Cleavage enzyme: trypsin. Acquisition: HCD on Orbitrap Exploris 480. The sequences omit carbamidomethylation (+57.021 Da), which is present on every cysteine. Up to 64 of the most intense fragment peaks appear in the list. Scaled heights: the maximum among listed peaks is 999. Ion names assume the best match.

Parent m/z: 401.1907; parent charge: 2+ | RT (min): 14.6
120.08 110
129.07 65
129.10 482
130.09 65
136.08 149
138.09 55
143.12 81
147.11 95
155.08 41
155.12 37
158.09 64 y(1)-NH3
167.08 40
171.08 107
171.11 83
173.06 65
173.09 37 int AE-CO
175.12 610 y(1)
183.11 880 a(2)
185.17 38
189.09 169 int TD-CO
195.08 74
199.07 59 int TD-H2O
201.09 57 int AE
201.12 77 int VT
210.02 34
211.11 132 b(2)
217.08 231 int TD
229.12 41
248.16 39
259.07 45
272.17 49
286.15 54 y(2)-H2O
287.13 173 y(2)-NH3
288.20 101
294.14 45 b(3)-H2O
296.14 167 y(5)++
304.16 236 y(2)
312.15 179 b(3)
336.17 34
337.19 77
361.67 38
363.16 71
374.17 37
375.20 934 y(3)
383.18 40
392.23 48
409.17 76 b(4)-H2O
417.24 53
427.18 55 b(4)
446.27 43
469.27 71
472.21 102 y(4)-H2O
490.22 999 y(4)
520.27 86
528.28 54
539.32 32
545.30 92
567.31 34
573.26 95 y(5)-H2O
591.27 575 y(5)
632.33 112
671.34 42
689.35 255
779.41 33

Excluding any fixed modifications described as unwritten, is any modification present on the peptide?
Yep: cyclisation to pyroglutamate on the N-terminus.

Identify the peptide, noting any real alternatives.
[Gln->pyro-Glu]-QVTDAER, 0.99

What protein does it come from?
Large ribosomal subunit protein eL13 (rpl-13, P91128), residues 168 to 174.

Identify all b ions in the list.
b2, b3 and b4.

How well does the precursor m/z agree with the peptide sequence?
The expected m/z is 401.1905, making the error +0.5 ppm.